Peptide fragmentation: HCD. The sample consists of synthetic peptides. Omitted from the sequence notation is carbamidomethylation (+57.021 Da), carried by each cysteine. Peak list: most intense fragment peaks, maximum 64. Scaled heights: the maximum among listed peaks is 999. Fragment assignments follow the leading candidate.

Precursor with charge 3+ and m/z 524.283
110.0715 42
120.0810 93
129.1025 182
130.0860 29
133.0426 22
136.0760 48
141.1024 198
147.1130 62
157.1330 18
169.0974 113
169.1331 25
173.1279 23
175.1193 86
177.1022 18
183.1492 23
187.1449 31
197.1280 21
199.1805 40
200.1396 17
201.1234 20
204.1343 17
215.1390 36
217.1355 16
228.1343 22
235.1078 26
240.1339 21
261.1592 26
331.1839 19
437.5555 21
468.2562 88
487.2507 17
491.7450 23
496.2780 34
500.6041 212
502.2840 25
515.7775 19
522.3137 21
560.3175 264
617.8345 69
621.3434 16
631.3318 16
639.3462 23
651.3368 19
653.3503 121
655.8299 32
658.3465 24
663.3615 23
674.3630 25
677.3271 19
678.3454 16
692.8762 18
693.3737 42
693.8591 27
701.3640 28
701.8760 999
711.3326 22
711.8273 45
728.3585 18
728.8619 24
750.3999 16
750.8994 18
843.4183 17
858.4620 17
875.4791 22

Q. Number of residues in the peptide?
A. Peptide length = 15 residues.

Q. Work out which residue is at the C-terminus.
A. R = arginine.

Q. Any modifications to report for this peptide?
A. Negative.

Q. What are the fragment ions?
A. 175.1193 -> y1 | 639.3462 -> y5 | 560.3175 -> y10^2+ | 617.8345 -> y11^2+ | 653.3503 -> y12^2+ | 701.8760 -> y13^2+ | 468.2562 -> y13^3+ | 750.3999 -> y14^2+ | 500.6041 -> y14^3+ | 169.0974 -> b2 | 875.4791 -> y7-NH3 | 692.8762 -> y13-H2O^2+ | 141.1024 -> a2 | 228.1343 -> internal GVA | 136.0760 -> immonium Y | 750.8994 -> y14^2+ isotope

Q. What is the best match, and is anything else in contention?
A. APPADGVAPRLYSTR
Estimated probability: 99%